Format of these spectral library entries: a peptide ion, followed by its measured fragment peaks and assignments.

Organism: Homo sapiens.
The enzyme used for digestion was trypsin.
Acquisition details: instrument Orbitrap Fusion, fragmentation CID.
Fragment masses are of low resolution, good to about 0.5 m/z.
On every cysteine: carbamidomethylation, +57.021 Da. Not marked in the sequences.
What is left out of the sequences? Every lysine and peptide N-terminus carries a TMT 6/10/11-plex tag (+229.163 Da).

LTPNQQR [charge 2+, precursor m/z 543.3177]
175.2 : 0.084 <y1+>, 230.2 : 0.276, 257.2 : 0.050, 270.2 : 0.106, 286.2 : 0.059 <y2-NH3+>,
315.2 : 0.169 <a1+>, 323.0 : 0.069, 328.1 : 0.057, 343.2 : 0.361 <b1+>, 392.4 : 0.111,
400.4 : 0.159, 426.1 : 0.065 <b2-H2O+>, 431.1 : 0.063 <y3+>, 434.3 : 0.048, 444.3 : 0.669 <b2+>,
445.4 : 0.056 <b2+ isotope>, 456.3 : 0.055, 467.3 : 0.061, 483.2 : 0.061, 486.3 : 0.072,
487.6 : 0.075, 495.3 : 0.288, 496.2 : 0.054, 497.3 : 0.125, 498.6 : 0.075,
501.3 : 0.106, 502.4 : 0.052, 504.6 : 0.049, 506.8 : 0.077, 508.1 : 0.121,
509.1 : 0.050, 511.1 : 0.425, 512.3 : 0.066, 513.2 : 0.053, 515.2 : 0.055,
521.4 : 0.832, 522.7 : 0.053, 523.5 : 0.081, 525.4 : 0.526, 526.4 : 0.225,
528.6 : 0.064, 530.8 : 0.056, 531.8 : 0.104, 534.5 : 1.000 <p-H2O++>, 537.1 : 0.053,
552.6 : 0.072, 608.6 : 0.058, 625.3 : 0.051 <y5-NH3+>, 642.2 : 0.488 <y5+>, 643.2 : 0.091 <y5+ isotope>,
655.2 : 0.199 <b4+>, 699.2 : 0.099, 743.2 : 0.398 <y6+>, 744.4 : 0.107 <y6+ isotope>, 783.5 : 0.192 <b5+>,
856.3 : 0.190, 883.2 : 0.068, 911.2 : 0.195 <b6+>, 912.1 : 0.101 <b6+ isotope>, 927.3 : 0.275,
928.4 : 0.413, 929.3 : 0.159, 930.2 : 0.235, 931.3 : 0.148
Match probability: 0.95

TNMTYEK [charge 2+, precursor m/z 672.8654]
230.2 : 0.236, 331.2 : 0.094 <b1+>, 376.3 : 0.470 <y1+>, 394.4 : 0.089, 421.4 : 0.075,
429.9 : 0.065, 445.3 : 0.109 <b2+>, 505.3 : 0.341 <y2+>, 515.1 : 0.065, 530.9 : 0.099,
548.2 : 0.102 <a3+>, 552.8 : 0.285, 558.5 : 0.158, 570.9 : 0.163, 576.4 : 0.165 <b3+>,
593.9 : 0.109, 595.0 : 0.154, 598.2 : 0.070, 616.1 : 0.067, 619.4 : 0.084,
620.5 : 0.328, 622.2 : 0.073, 633.2 : 0.101, 634.4 : 0.182, 635.5 : 0.098,
638.0 : 0.335, 639.8 : 0.063, 640.8 : 0.113, 642.0 : 0.110, 644.5 : 0.157,
649.4 : 0.104, 651.1 : 0.617, 655.0 : 0.162, 656.3 : 0.116, 657.4 : 0.132,
658.1 : 0.081, 659.0 : 0.151, 662.1 : 0.470, 664.2 : 1.000 <p-H2O++>, 722.8 : 0.111,
723.8 : 0.077, 769.3 : 0.284 <y4+>, 770.5 : 0.096 <y4+ isotope>, 778.6 : 0.097, 787.1 : 0.288,
812.4 : 0.066 <a5+>, 840.3 : 0.296 <b5+>, 842.4 : 0.073, 851.8 : 0.240, 858.3 : 0.080,
900.6 : 0.162 <y5+>, 941.3 : 0.071, 969.4 : 0.548 <b6+>, 987.2 : 0.235, 1014.2 : 0.241,
1115.5 : 0.375, 1169.3 : 0.111, 1172.3 : 0.077, 1186.3 : 0.736, 1187.3 : 0.713,
1188.3 : 0.303, 1189.3 : 0.486, 1190.3 : 0.539, 1191.3 : 0.195
Match probability: 0.90

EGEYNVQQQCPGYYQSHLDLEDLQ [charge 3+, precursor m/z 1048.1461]
717.2 : 0.448, 718.2 : 0.068, 733.6 : 0.316 <b10++>, 816.3 : 0.246, 820.5 : 0.103,
822.1 : 0.070 <b5+>, 839.1 : 0.113, 840.1 : 0.175, 884.9 : 0.122, 891.9 : 0.085 <b13++>,
915.3 : 0.196, 919.9 : 0.114 <y15++>, 921.1 : 0.129, 922.2 : 0.110, 949.1 : 0.138,
961.9 : 0.084, 982.2 : 0.079, 983.7 : 0.086 <y16++>, 986.3 : 0.113, 990.2 : 0.073,
999.5 : 0.114, 1005.0 : 0.125, 1009.6 : 0.070, 1012.1 : 0.070, 1013.8 : 0.272,
1015.1 : 0.206, 1016.2 : 0.074, 1017.3 : 0.092, 1018.5 : 0.113, 1021.1 : 0.091,
1023.8 : 0.099, 1025.9 : 0.119, 1026.7 : 0.137, 1027.8 : 0.100, 1030.0 : 0.249,
1079.2 : 0.159, 1111.9 : 0.128 <y18++>, 1114.6 : 0.332, 1115.2 : 0.316, 1117.5 : 0.107,
1155.5 : 0.106, 1164.4 : 0.525, 1205.2 : 0.092, 1213.7 : 0.434, 1214.5 : 0.134,
1218.3 : 0.086 <y20++>, 1232.0 : 0.177, 1263.7 : 0.243 <b19++>, 1305.3 : 0.079, 1306.4 : 0.093,
1320.5 : 0.551 <b20++>, 1361.5 : 0.091, 1375.6 : 0.093 <b21-H2O++>, 1376.6 : 0.080, 1384.9 : 0.707 <b21++>,
1385.7 : 0.205, 1441.9 : 0.082, 1442.8 : 0.449, 1465.6 : 0.185 <b10+>, 1466.6 : 0.140 <b10+ isotope>,
1490.3 : 0.076, 1498.6 : 0.072 <b23++>, 1499.4 : 1.000, 1678.9 : 0.070
Match probability: 0.99

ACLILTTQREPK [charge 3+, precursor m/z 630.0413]
230.2 : 0.197, 376.3 : 0.187 <y1+>, 377.3 : 0.074, 402.3 : 0.077, 403.3 : 0.086,
473.3 : 0.538 <y2+>, 474.3 : 0.123 <y2+ isotope>, 493.0 : 0.068 <b7-H2O++>, 500.7 : 0.081, 507.1 : 0.091,
544.8 : 0.099 <y7++>, 556.4 : 0.087 <b3-H2O+>, 557.3 : 0.094, 574.3 : 0.180 <b3+>, 575.3 : 0.072 <b3+ isotope>,
576.2 : 0.069, 577.9 : 0.504, 584.4 : 0.136 <y3-H2O+>, 586.3 : 0.066, 589.5 : 0.114,
595.3 : 0.711, 598.5 : 0.356, 600.2 : 0.126, 601.3 : 0.088, 602.4 : 0.246 <y3+>,
604.1 : 0.294, 609.1 : 0.558, 612.7 : 0.276, 614.4 : 0.067, 615.6 : 0.585,
618.6 : 0.091, 621.5 : 0.250, 624.2 : 0.145 <p-H2O+++>, 644.2 : 0.159 <b9++>, 685.4 : 0.067,
686.3 : 0.083, 687.3 : 0.253 <b4+>, 688.4 : 0.096 <b4+ isotope>, 690.8 : 0.260, 691.8 : 0.207,
695.0 : 0.266, 708.7 : 0.230 <b10++>, 714.4 : 0.088 <y10++>, 728.1 : 0.152, 738.9 : 0.073,
748.0 : 0.096 <b11-H2O++>, 757.0 : 0.071 <b11++>, 766.0 : 0.094, 781.9 : 0.192, 787.2 : 0.236,
788.4 : 0.114, 794.7 : 0.254 <y11++>, 800.2 : 0.095, 801.1 : 0.076, 830.0 : 0.213,
830.7 : 0.084, 857.1 : 0.309, 858.5 : 0.249, 865.8 : 1.000, 866.7 : 0.572,
867.7 : 0.925, 901.3 : 0.096, 917.3 : 0.069, 1102.3 : 0.070
Match probability: 0.99

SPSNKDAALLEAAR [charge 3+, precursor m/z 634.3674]
230.2 : 0.096, 317.2 : 0.182 <y3+ or b1+>, 376.3 : 0.087, 411.3 : 0.161, 463.3 : 0.051,
486.9 : 0.082 <b5++>, 495.9 : 0.079, 504.4 : 0.053, 532.2 : 0.049, 544.5 : 0.760 <b6++>,
550.4 : 0.097, 559.2 : 0.048 <y5+>, 562.0 : 0.058, 576.3 : 0.066, 580.0 : 0.117 <b7++>,
590.0 : 0.049, 599.1 : 0.046, 600.0 : 0.081, 601.4 : 0.067, 602.1 : 0.067,
602.8 : 0.084, 608.4 : 0.175, 610.3 : 0.051, 611.2 : 0.045, 613.2 : 0.172,
614.2 : 0.135, 615.2 : 0.098, 616.0 : 0.193, 617.3 : 0.076, 619.0 : 0.070,
619.7 : 0.073, 620.6 : 0.086, 622.9 : 0.131, 624.2 : 0.064, 625.1 : 0.064,
626.2 : 0.079, 628.2 : 0.048, 629.1 : 0.052, 658.2 : 0.076, 668.0 : 0.164,
672.2 : 0.414 <y6+>, 677.4 : 0.061, 720.7 : 0.051, 728.2 : 0.079, 728.8 : 0.140 <b10++>,
731.1 : 0.059, 740.2 : 0.140, 743.2 : 0.061 <y7+>, 744.6 : 0.066, 784.3 : 0.056,
793.3 : 1.000 <y13++ or b11++>, 814.3 : 0.245 <y8+>, 815.4 : 0.121 <y8+ isotope>, 821.3 : 0.068, 828.6 : 0.221 <b12++>,
836.2 : 0.073, 837.0 : 0.106, 842.0 : 0.047, 863.7 : 0.098, 864.4 : 0.199 <b13++>,
865.5 : 0.069, 872.0 : 0.461, 872.9 : 0.601, 873.9 : 0.426
Match probability: 0.99